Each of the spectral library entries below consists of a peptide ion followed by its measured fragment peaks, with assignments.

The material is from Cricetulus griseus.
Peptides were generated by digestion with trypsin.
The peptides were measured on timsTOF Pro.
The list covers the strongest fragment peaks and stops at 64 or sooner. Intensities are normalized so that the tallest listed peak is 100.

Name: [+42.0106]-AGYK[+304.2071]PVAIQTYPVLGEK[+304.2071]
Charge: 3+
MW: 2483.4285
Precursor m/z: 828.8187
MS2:
1659.969	34
1656.911	35
1654.957	33
1528.806	7
1523.852	5
1515.867	6
1427.723	5
1375.799	12 b10
1284.534	8
1146.692	5 b8
1033.601	24 b7
1023.634	5
962.567	20 b6
946.588	43 y6
934.570	3 a6
849.527	21 y5
830.990	7
809.760	5
772.920	3
766.442	85 b4
750.469	35 y4
738.441	7
699.385	4
688.905	4
653.393	6 int GYK[+304.2071]
637.381	34 y3
625.396	4
580.361	14 y2
547.263	4
517.306	4 b7²⁺
474.300	4
451.319	11 y1
423.202	5
388.288	7
387.185	4
384.224	7
383.724	5 b4²⁺
381.251	7 int PVAI
345.246	8
341.177	8
335.217	4
313.187	17 int AIQ
309.154	4
279.172	7
268.168	6 int PVA
265.282	77
263.276	83
261.270	90
259.262	100
255.250	86
253.242	79
237.098	8
230.169	8
219.145	5
211.131	3
197.128	15
183.128	9
172.109	4
170.132	7
169.134	64
141.095	4
136.076	71 immonium Y
120.070	5
101.075	10
$$$$
How sure: 99%

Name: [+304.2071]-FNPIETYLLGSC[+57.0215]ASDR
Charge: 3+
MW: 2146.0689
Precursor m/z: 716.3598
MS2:
2009.127	4
1984.081	5
1431.871	26
1006.551	9 b6
1001.592	6
988.545	10 b6-H2O
978.462	9 y9
971.485	5
905.506	17 b5
884.558	5
865.386	23 y8
862.467	4
844.484	4
814.466	6
776.458	6 b4
774.449	6
760.450	5
752.296	48 y7
748.461	8 a4
732.460	6
718.101	6
717.964	7
661.397	13
647.404	24
580.372	5
576.368	12
566.325	88 b2
561.308	4
548.368	5
538.329	6 a2
497.138	4
452.279	12 b1
425.160	5
418.299	7
397.196	6
391.138	7
374.738	4
365.253	14
361.201	6
345.248	8
341.198	8
337.200	6
333.148	13
315.168	13
313.169	9
289.143	11
281.136	10
277.106	9
265.284	95
261.270	93
259.262	100
255.250	82
253.242	94
237.121	4
231.097	21
223.161	8
219.134	9
175.120	20 y1
159.083	8
143.096	8
136.077	73 immonium Y
120.080	59 immonium F
119.061	9
115.085	9
$$$$
How sure: 99%